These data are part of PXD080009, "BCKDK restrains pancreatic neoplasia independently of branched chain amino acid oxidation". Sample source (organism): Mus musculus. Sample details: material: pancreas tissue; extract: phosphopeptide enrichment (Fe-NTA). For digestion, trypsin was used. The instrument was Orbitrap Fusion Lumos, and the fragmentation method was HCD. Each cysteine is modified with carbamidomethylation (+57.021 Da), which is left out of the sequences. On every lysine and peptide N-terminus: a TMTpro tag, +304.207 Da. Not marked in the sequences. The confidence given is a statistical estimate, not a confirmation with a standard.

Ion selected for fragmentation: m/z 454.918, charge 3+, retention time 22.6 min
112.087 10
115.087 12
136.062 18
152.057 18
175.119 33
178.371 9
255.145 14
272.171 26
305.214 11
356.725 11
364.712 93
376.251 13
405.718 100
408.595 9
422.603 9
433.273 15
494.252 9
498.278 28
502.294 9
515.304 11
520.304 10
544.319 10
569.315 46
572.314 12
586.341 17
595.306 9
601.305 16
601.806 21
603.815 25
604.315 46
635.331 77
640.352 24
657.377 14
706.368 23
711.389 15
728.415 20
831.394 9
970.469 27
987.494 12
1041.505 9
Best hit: AGSDAAASRPR
Conf.: 0.99
Mods: only the fixed ones
Monoisotopic mass: 1361.7336 Da
Protein: Large ribosomal subunit protein eL6 (Rpl6, P47911)
Residues: 19-29
Order taken from the database: S8-R9
Fragment annotation: 175.119 (y1), 272.171 (y2), 515.304 (y4), 586.341 (y5), 657.377 (y6), 728.415 (y7), 364.712 (y7(2+)), 987.494 (y10), 494.252 (y10(2+)), 376.251 (b1), 433.273 (b2), 520.304 (b3), 635.331 (b4), 706.368 (b5), 255.145 (y2-NH3), 498.278 (y4-NH3), 569.315 (y5-NH3), 640.352 (y6-NH3), 711.389 (y7-NH3), 970.469 (y10-NH3), 502.294 (b3-H2O), 112.087 (imm(R-NH3)), 305.214 (whole tag)